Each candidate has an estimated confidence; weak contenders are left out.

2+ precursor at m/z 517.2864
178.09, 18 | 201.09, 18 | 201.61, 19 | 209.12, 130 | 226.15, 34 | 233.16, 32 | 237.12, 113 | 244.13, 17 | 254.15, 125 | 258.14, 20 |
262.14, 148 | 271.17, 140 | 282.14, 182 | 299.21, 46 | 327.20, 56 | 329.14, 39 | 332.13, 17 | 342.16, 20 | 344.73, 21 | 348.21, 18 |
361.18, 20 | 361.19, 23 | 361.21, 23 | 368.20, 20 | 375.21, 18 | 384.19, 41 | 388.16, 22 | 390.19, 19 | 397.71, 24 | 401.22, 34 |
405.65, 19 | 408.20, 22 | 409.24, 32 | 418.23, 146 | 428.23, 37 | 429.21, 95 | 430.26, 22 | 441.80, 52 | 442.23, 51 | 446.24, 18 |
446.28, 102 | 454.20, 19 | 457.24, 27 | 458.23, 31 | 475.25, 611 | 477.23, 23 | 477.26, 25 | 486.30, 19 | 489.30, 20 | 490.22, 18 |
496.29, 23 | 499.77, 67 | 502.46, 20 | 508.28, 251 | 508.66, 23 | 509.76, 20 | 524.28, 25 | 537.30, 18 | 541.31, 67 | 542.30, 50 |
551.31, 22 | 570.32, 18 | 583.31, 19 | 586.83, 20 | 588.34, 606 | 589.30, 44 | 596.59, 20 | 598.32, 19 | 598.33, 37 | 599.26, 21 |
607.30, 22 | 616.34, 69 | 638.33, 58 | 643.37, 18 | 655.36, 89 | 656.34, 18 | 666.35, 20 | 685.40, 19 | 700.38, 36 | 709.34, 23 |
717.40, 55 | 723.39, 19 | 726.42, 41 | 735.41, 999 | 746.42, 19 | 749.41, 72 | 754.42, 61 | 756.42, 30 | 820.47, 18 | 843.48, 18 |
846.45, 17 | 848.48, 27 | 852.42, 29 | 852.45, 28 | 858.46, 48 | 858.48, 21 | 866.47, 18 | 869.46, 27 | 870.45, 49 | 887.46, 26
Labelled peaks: 262.14: y2, 361.21: y3, 418.23: y4, 475.25: y5, 588.34: y6, 735.41: y7, 848.48: y8, 446.24: b3, 616.34: b5, 887.46: b8, 244.13: y2-18, 457.24: y5-18, 458.23: y5-17, 570.32: y6-18, 717.40: y7-18, 282.14: b2-17, 428.23: b3-18, 429.21: b3-17, 541.31: b4-18, 542.30: b4-17, 598.33: b5-18, 655.36: b6-18, 656.34: b6-17, 754.42: b7-18, 869.46: b8-18, 870.45: b8-17, 271.17: a2, 508.28: prec-18(2+), 329.14: int(GGVD)
Likeliest peptide: (+57.02)-QIFLGGVDK (0.55)

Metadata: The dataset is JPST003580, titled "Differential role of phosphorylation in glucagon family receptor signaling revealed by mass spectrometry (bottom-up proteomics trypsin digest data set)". The sample derives from Homo sapiens. Sample details: strain: FreeStyle 293-F; material: cells; treatment: biotinylated GCGR agonist; dose: 1 µM; time: 10 min. Proteins were proteolysed with trypsin.